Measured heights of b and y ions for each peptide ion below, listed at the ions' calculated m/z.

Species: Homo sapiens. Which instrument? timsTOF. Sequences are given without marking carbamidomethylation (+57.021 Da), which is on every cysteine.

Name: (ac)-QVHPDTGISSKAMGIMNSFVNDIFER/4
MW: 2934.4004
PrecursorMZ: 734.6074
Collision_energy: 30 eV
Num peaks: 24
397.196 48 y(6)^2
446.730 56 y(7)^2
451.230 36 y(3)
520.264 38 y(8)^2
563.780 34 y(9)^2
564.314 35 y(4)
679.341 44 y(5)
697.840 28 b(13)^2
726.351 32 b(14)^2
782.893 16 b(15)^2
793.384 100 y(6)
848.413 29 b(16)^2
892.452 35 y(7)
905.435 26 b(17)^2
936.461 28 y(16)^2
948.951 45 b(18)^2
977.469 25 b(9)
1022.485 20 b(19)^2
1023.493 30 y(18)^2
1039.521 24 y(8)
1064.501 17 b(10)
1072.019 31 b(20)^2
1108.546 19 y(20)^2
1186.554 13 b(22)^2

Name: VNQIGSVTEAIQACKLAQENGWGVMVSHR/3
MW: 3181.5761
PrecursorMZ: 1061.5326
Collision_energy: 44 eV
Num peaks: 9
342.177 57 b(3)
399.210 83 y(3)
455.261 38 b(4)
514.758 65 y(9)^2
971.488 84 y(8)
1128.062 61 y(20)^2
1336.158 95 y(24)^2
1364.668 100 y(25)^2
1470.691 28 y(13)

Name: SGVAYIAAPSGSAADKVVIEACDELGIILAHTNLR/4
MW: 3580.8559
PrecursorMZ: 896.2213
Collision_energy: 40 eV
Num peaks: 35
244.129 31 b(3)
315.166 71 b(4)
402.246 34 y(3)
412.741 16 y(7)^2
469.283 36 y(8)^2
478.230 67 b(5)
503.294 32 y(4)
554.335 38 y(10)^2
591.314 100 b(6)
610.877 47 y(11)^2
640.353 23 y(5)
662.351 22 b(7)
675.399 36 y(12)^2
711.390 21 y(6)
733.388 15 b(8)
773.399 52 b(17)^2
824.474 49 y(7)
830.441 18 b(9)
848.446 54 y(15)^2
879.475 15 b(19)^2
937.558 19 y(8)
969.509 38 y(17)^2
974.494 46 b(11)
1019.044 23 y(18)^2
1061.526 28 b(12)
1068.578 19 y(19)^2
1107.663 43 y(10)
1132.625 24 y(20)^2
1225.657 16 y(22)^2
1333.203 28 y(25)^2
1376.719 21 y(26)^2
1425.245 31 y(27)^2
1446.722 30 b(16)
1464.817 13 y(13)
1545.791 12 b(17)